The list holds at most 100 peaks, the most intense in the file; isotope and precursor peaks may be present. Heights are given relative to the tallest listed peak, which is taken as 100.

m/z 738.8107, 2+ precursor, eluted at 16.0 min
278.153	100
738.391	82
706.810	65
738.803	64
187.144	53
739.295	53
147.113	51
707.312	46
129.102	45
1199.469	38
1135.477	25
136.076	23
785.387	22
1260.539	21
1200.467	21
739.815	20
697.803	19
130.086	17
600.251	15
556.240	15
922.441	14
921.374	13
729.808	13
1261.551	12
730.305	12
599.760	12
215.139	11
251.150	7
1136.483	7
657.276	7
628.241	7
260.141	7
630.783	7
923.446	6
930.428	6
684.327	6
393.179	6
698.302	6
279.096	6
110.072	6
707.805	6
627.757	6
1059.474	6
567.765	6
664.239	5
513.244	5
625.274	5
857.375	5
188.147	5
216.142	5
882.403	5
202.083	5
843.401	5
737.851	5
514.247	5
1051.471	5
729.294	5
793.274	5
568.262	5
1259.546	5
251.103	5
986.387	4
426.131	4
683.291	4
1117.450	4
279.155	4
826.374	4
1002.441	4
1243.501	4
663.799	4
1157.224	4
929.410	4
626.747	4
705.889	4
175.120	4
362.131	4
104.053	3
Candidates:
#1 YDM[Oxidation]EHTKYDMK (high)
Modifications: oxidation on M3
Calculated mass: 1475.6061 Da
Precursor mass error: +0.5 ppm
Cleavages seen: 10 of 10
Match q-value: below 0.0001
Precursor neutral mass: 1475.607 Da
Fragment matches: y2 at 278.153 | precursor-CH4SO^2 at 706.810 | precursor^2 at 738.803 | y1 at 147.113 | precursor-CH4SO^2 M+1 at 707.312 | y1-H2O at 129.102 | b9 at 1199.469 | imm(Y) at 136.076 | y6 at 785.387 | b9 M+1 at 1200.467 | y1-NH3 at 130.086 | y4 at 556.240 | y7 at 922.441 | b7 at 921.374 | precursor-H2O^2 at 729.808 | precursor-H2O^2 M+1 at 730.305 | y9^2 at 599.760 | y10^2 at 657.276 | y2-H2O at 260.141 | y7 M+1 at 923.446 | y5 at 684.327 | y3 at 393.179 | b2 at 279.096 | imm(H) at 110.072 | y9-CH4SO^2 at 567.765 | y10-CH4SO^2 at 625.274 | b7-CH4SO at 857.375 | y8 at 1051.471 | b6 at 793.274 | y9-CH4SO^2 M+1 at 568.262 | a2 at 251.103 | b3 at 426.131 | y2 M+1 at 279.155 | b3-CH4SO at 362.131 | imm(M) at 104.053

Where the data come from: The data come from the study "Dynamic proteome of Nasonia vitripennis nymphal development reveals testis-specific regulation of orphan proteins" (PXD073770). The biological source of the sample is Nasonia vitripennis. Digestion enzyme: trypsin. Instrument: Q Exactive HF.